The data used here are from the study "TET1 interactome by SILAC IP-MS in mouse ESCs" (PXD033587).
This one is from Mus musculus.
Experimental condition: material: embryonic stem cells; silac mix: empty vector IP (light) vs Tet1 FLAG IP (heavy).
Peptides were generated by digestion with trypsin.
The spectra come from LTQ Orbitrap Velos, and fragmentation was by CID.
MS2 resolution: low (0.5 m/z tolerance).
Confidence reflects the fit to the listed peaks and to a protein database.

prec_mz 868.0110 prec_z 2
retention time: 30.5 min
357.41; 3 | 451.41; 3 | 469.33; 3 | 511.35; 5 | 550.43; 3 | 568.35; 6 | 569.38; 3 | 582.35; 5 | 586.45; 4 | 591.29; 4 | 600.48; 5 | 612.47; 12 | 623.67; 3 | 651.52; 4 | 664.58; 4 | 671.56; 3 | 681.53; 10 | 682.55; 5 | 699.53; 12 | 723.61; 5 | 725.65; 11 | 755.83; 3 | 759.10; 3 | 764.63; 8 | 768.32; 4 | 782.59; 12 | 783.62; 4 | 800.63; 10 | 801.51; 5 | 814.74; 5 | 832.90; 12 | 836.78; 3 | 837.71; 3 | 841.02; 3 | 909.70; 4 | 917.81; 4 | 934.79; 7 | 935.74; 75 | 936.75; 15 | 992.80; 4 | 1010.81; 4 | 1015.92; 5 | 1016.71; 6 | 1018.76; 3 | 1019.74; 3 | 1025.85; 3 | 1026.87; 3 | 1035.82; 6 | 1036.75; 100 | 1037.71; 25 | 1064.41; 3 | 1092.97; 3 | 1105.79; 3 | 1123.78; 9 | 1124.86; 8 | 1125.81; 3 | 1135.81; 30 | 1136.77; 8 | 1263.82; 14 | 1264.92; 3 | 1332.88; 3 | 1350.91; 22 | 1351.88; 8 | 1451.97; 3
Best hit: LSALSQVTPLLTNIEK[+8.0142]
Estimated confidence: very strong, 99%
Also possible: -
PTMs: a heavy SILAC label on K16 | Molecular formula: C71[13C]6H135N17[15N]2O25 | Precursor error: +3.2 ppm | Share of listed intensity explained: 75% | Taxon: Mus musculus | Observed mass: 1734.007 Da
Peak labels:
357.41; 3 a4 | 451.41; 3 ? | 469.33; 3 ? | 511.35; 5 y4 | 550.43; 3 ? | 568.35; 6 ? | 569.38; 3 ? | 582.35; 5 b6-H2O | 586.45; 4 ? | 591.29; 4 ? | 600.48; 5 b6 | 612.47; 12 y5 | 623.67; 3 ? | 651.52; 4 ? | 664.58; 4 ? | 671.56; 3 a7 | 681.53; 10 b7-H2O | 682.55; 5 ? | 699.53; 12 b7 | 723.61; 5 ? | 725.65; 11 y6 | 755.83; 3 ? | 759.10; 3 ? | 764.63; 8 ? | 768.32; 4 ? | 782.59; 12 b8-H2O | 783.62; 4 ? | 800.63; 10 b8 | 801.51; 5 b8 M+1 | 814.74; 5 ? | 832.90; 12 ? | 836.78; 3 ? | 837.71; 3 ? | 841.02; 3 ? | 909.70; 4 ? | 917.81; 4 ? | 934.79; 7 ? | 935.74; 75 y8 | 936.75; 15 y8 M+1 | 992.80; 4 b10-H2O | 1010.81; 4 b10 | 1015.92; 5 ? | 1016.71; 6 ? | 1018.76; 3 y9-H2O | 1019.74; 3 ? | 1025.85; 3 ? | 1026.87; 3 ? | 1035.82; 6 ? | 1036.75; 100 y9 | 1037.71; 25 y9 M+1 | 1064.41; 3 ? | 1092.97; 3 ? | 1105.79; 3 b11-H2O | 1123.78; 9 b11 | 1124.86; 8 b11 M+1 | 1125.81; 3 ? | 1135.81; 30 y10 | 1136.77; 8 y10 M+1 | 1263.82; 14 y11 | 1264.92; 3 y11 M+1 | 1332.88; 3 y12-H2O | 1350.91; 22 y12 | 1351.88; 8 y12 M+1 | 1451.97; 3 b14